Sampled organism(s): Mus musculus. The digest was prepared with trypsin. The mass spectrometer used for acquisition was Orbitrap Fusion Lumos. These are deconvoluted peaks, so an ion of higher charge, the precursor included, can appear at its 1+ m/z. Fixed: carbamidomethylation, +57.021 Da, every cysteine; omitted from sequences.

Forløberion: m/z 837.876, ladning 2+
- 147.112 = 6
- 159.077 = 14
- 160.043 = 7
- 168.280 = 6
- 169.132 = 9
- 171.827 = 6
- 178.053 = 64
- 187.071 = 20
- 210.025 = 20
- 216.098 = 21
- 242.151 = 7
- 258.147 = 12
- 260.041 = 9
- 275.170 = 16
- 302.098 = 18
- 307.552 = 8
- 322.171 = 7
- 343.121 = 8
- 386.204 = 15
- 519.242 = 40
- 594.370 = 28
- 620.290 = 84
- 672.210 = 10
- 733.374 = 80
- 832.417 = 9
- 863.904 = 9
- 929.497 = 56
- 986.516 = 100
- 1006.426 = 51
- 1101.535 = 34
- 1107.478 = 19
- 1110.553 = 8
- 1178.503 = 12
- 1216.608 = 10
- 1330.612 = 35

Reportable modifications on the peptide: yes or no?
No modification to report.

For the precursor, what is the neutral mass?
Taking the proton mass 1.00728 off the m/z and then multiplying by 2 gives 1673.737 Da.

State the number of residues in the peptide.
16 residues in total.

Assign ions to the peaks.
147.112 = y1 | 159.077 = b2 | 187.071 = internal GE | 216.098 = b3 | 258.147 = y2-NH3 | 275.170 = y2 | 302.098 = internal GED | 386.204 = y3-H2O | 519.242 = y4 | 620.290 = y5 | 672.210 = b7-NH3 | 733.374 = y6 | 929.497 = y8 | 986.516 = y9 | 1101.535 = y10 | 1330.612 = y12

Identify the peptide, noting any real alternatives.
SAGEDNDGPVLTDEQK
Conf.: 0.99

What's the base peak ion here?
The signal at m/z 986.516 is annotated y9: the last 9 residues (GPVLTDEQK), charge 1+.